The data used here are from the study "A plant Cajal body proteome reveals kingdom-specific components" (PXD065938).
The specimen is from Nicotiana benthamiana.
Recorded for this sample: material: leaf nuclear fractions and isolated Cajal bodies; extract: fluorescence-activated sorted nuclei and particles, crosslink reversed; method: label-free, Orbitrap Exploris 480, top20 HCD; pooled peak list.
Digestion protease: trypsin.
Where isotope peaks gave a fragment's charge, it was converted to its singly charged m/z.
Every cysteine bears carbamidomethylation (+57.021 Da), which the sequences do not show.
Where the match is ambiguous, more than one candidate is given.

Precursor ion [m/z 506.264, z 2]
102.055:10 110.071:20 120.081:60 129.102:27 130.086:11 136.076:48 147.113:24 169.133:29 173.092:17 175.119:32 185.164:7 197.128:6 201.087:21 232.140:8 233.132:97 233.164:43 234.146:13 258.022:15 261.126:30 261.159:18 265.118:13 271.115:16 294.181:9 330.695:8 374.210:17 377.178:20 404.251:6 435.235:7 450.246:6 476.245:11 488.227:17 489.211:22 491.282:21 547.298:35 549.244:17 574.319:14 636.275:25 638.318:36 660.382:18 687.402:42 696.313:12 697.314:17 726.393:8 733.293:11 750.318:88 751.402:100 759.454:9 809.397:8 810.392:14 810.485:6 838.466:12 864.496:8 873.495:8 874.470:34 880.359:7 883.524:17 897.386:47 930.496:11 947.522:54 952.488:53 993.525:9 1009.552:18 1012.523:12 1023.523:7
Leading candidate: M[+15.9949]ILM[+15.9949]SGLSK [very strong]
Modified residues: oxidation on M1 and oxidation on M4; Chemical formula: C42H78N10O14S2; Calculated mass: 1010.5140 Da; Intensity explained: 30%; Bonds covered: 6 of 8; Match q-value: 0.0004
Annotated peaks:
102.055 10 ?
110.071 20 ?
120.081 60 ?
129.102 27 y1-18
130.086 11 y1-17
136.076 48 ?
147.113 24 y1
169.133 29 ?
173.092 17 ?
175.119 32 ?
185.164 7 ?
197.128 6 b2-64
201.087 21 ?
232.140 8 ?
233.132 97 a2
233.164 43 ?
234.146 13 y2
258.022 15 ?
261.126 30 b2
261.159 18 ?
265.118 13 ?
271.115 16 ?
294.181 9 ?
330.695 8 ?
374.210 17 b3
377.178 20 ?
404.251 6 y4
435.235 7 ?
450.246 6 ?
476.245 11 ?
488.227 17 ?
489.211 22 ?
491.282 21 y5
547.298 35 ?
549.244 17 ?
574.319 14 y6-64
636.275 25 ?
638.318 36 y6
660.382 18 ?
687.402 42 y7-64
696.313 12 ?
697.314 17 ?
726.393 8 ?
733.293 11 ?
750.318 88 ?
751.402 100 y7
759.454 9 ?
809.397 8 ?
810.392 14 ?
810.485 6 ?
838.466 12 ?
864.496 8 ?
873.495 8 ?
874.470 34 ?
880.359 7 ?
883.524 17 ?
897.386 47 ?
930.496 11 ?
947.522 54 ?
952.488 53 ?
993.525 9 ?
1009.552 18 ?
1012.523 12 ?
1023.523 7 ?